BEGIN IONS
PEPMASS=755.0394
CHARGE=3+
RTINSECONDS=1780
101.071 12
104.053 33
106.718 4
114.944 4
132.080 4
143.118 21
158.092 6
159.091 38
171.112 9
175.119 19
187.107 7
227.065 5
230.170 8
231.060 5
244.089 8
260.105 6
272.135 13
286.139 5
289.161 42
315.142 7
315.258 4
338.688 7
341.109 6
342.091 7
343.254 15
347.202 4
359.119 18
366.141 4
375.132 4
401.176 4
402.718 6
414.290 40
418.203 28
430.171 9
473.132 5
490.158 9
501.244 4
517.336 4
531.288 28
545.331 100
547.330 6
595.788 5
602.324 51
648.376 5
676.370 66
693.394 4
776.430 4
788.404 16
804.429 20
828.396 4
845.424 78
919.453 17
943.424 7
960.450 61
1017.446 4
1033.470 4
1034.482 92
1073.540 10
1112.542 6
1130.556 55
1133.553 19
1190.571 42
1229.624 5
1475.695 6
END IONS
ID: [+229.1629]-LAMMQDDVGIDGWAIENR (confidence 99%)
Modifications: a TMT 6/10/11-plex tag on the N-terminus; Theoretical neutral mass: 2262.0976 Da; Precursor mass error: -0.5 ppm; Explained intensity: 92%; Bond coverage: 17 of 17; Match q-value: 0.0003; Protein match: propionyl-CoA carboxylase (D0Y83_09495, A0A5P6NBS2); Species: Qipengyuania flava
Labelled peaks: 101.071 [imm Q]; 104.053 [imm M]; 143.118 [internal GI-CO]; 158.092 [y1-NH3]; 159.091 [imm W]; 171.112 [internal GI]; 175.119 [y1]; 230.170 [whole tag]; 231.060 [internal DD]; 260.105 [internal MQ]; 272.135 [y2-NH3]; 286.139 [internal GID]; 289.161 [y2]; 315.142 [internal GWA]; 315.258 [a1]; 343.254 [b1]; 359.119 [internal QDD]; 375.132 [internal MQD]; 401.176 [y3-NH3]; 414.290 [b2]; 418.203 [y3]; 430.171 [internal DGWA]; 490.158 [internal MQDD]; 517.336 [a3]; 531.288 [y4]; 545.331 [b3]; 602.324 [y5]; 648.376 [a4]; 676.370 [b4]; 776.430 [a5]; 788.404 [y6]; 804.429 [b5]; 828.396 [y7-NH3]; 845.424 [y7]; 919.453 [b6]; 943.424 [y8-NH3]; 960.450 [y8]; 1017.446 [b7-NH3]; 1034.482 [b7]; 1073.540 [y9]; 1112.542 [y10-H2O]; 1130.556 [y10]; 1133.553 [b8]; 1190.571 [b9]; 1229.624 [y11]; 1475.695 [b12]

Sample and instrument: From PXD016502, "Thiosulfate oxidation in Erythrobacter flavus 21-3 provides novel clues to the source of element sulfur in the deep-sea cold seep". Sample source (organism): Qipengyuania flava. The study asks how the cold-seep bacterium Erythrobacter flavus 21-3, which lacks the Sox complex, oxidises thiosulfate and makes zero-valent sulfur. TMT proteomics compared cells grown in 2216E medium with or without 40 mM thiosulfate, harvested at 18 h and 36 h, in three biological replicates. Candidate genes were then tested with knockout mutants. The sample: strain: 21-3; genome: CP032228; material: cells; genotype: wild type; medium: 2216E marine broth in artificial seawater. Protease for the digest: trypsin. Setup: Q Exactive Plus, HCD.